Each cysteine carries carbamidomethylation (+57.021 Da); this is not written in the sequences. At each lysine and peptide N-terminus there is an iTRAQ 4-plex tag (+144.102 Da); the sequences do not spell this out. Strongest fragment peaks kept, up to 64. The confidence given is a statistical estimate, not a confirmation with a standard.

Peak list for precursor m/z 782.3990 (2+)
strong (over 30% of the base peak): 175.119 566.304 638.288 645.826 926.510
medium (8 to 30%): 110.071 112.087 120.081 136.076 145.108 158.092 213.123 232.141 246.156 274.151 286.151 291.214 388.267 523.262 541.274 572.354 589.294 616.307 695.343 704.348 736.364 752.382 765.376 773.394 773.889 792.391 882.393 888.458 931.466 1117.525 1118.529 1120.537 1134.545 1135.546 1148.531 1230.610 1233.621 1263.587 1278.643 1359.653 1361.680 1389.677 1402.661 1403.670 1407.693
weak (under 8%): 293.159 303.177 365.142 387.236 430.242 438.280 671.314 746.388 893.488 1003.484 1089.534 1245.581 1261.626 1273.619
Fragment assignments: y1 +R at 175.119, y2 +Q at 303.177, y7 at 926.510, y10^2+ +LND[Cation:Na] at 645.826, b1 +E at 274.151, b2 +L at 387.236, b4 +ND[Cation:Na] at 638.288, b8 at 1148.531, b9 +L at 1261.626, b10 +Q at 1389.677, y1-17 at 158.092, y2-17 at 286.151, y8-18^2+ at 523.262, y10-17 at 1273.619, a1 at 246.156, a8 at 1120.537, a9 at 1233.621, a10 at 1361.680, p-18^2+ at 773.394, p-17^2+ at 773.889, int LND[Cation:Na] at 365.142, imm R-17 at 112.087, imm F at 120.081, imm Y at 136.076, intact tag at 145.108
Likeliest peptide: ELNDFISYLQR and a sodium ion in place of a proton (+21.982 Da), position not fixed by the fragments, probable, 90%
Measured neutral mass: 1562.783 Da

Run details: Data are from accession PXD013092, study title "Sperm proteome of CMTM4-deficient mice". Organism(s): Mus musculus. The sample: material: sperm; itraq mix: Cmtm4 knockout and wild type. Proteins were digested with trypsin. Measurements were performed with Q Exactive as the instrument.